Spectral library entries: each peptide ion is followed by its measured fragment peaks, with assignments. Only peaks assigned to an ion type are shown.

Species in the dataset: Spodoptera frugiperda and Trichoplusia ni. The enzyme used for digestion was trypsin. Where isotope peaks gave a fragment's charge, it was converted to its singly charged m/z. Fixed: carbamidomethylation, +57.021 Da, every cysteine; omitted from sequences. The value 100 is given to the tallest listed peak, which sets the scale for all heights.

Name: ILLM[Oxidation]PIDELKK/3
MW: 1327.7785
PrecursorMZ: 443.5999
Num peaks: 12
129.103 63 y1-H2O
130.087 15 y1-NH3
147.113 25 y1
199.181 78 a2
227.175 41 b2
275.208 15 y2
326.173 15 internal PID
455.214 26 internal PIDE
568.299 15 internal PIDEL
632.362 27 y5
842.498 100 y7
925.540 19 y8-CH4SO
Confidence: 0.99

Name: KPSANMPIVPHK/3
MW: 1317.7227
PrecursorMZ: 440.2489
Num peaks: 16
110.072 100 imm H
129.102 54 y1-H2O
130.087 28 y1-NH3
147.113 30 y1
183.149 16 internal PI-CO
211.144 10 internal PI
226.155 9 b2
235.120 44 internal PH
266.161 14 y2-H2O
363.214 14 y3-H2O
370.173 10 internal PSAN
381.225 63 y3
481.241 26 b5-NH3
498.269 36 b5
629.307 28 b6
690.431 21 y6
Confidence: 0.99

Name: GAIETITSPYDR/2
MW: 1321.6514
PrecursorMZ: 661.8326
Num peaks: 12
136.076 15 imm Y
175.119 82 y1
242.150 30 b3
454.230 17 b5-H2O
533.234 24 y4-NH3
550.262 36 y4
637.294 43 y5
738.341 100 y6
851.426 40 y7
952.476 55 y8
1063.507 15 y9-H2O
1081.516 39 y9
Confidence: 0.99

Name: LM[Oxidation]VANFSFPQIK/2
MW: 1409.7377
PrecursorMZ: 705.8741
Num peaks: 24
120.081 32 imm F
129.102 14 y1-H2O
130.086 12 y1-NH3
147.113 19 y1
197.129 20 b2-CH4SO
219.116 13 internal M[Oxidation]V-CO
226.119 43 internal PQ
247.111 8 internal M[Oxidation]V
260.197 18 y2
261.127 82 b2
296.197 6 b3-CH4SO
318.149 8 internal M[Oxidation]VA
339.203 21 internal PQI
360.195 21 b3
371.230 6 y3-NH3
373.188 10 internal FPQ
431.232 5 b4
485.309 100 y4
632.378 12 y5
719.411 16 y6
866.477 12 y7
980.521 15 y8
1051.559 20 y9
1150.625 18 y10
Confidence: 0.99